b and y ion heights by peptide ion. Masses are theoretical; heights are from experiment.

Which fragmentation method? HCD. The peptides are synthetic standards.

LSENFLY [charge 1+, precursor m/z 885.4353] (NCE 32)
- 201.123 = 0.32 b2
- 295.165 = 0.19 y2
- 444.209 = 0.58 b4
- 591.277 = 1.00 b5
- 704.361 = 0.15 b6

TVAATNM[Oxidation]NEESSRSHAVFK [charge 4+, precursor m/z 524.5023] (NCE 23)
- 201.123 = 0.34 b2
- 272.160 = 0.04 b3
- 509.775 = 0.05 y9 2+
- 513.240 = 0.05 y13 3+
- 551.255 = 0.05 y14 3+
- 558.288 = 0.02 b6
- 574.296 = 0.10 y10 2+
- 584.937 = 0.25 y15 3+
- 608.616 = 0.14 y16 3+
- 632.295 = 1.00 y17 3+
- 638.818 = 0.07 y11 2+
- 665.318 = 0.03 y18 3+
- 695.839 = 0.12 y12 2+
- 769.357 = 0.05 y13 2+
- 826.378 = 0.08 y14 2+
- 876.902 = 0.07 y15 2+

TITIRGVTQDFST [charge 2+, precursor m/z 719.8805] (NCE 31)
- 120.066 = 0.29 y1
- 207.098 = 0.45 y2
- 215.139 = 0.56 b2
- 316.187 = 0.11 b3
- 543.301 = 0.18 b10 2+
- 585.372 = 0.18 b5
- 642.393 = 0.05 b6
- 660.351 = 0.10 b12 2+
- 741.462 = 0.38 b7
- 842.509 = 0.16 b8
- 970.568 = 0.21 b9
- 1010.490 = 0.05 y9
- 1085.595 = 1.00 b10
- 1224.622 = 0.25 y11
- 1232.663 = 0.36 b11

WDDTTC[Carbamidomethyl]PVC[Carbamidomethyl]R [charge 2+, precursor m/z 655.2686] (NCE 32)
- 175.119 = 0.16 y1
- 302.114 = 0.12 b2
- 335.150 = 0.15 y2
- 346.154 = 0.02 y5 2+
- 417.140 = 0.06 b3
- 434.218 = 0.05 y3
- 518.188 = 0.02 b4
- 531.271 = 1.00 y4
- 691.301 = 0.68 y5
- 792.349 = 0.60 y6
- 893.397 = 0.41 y7
- 1008.424 = 0.70 y8
- 1123.451 = 0.62 y9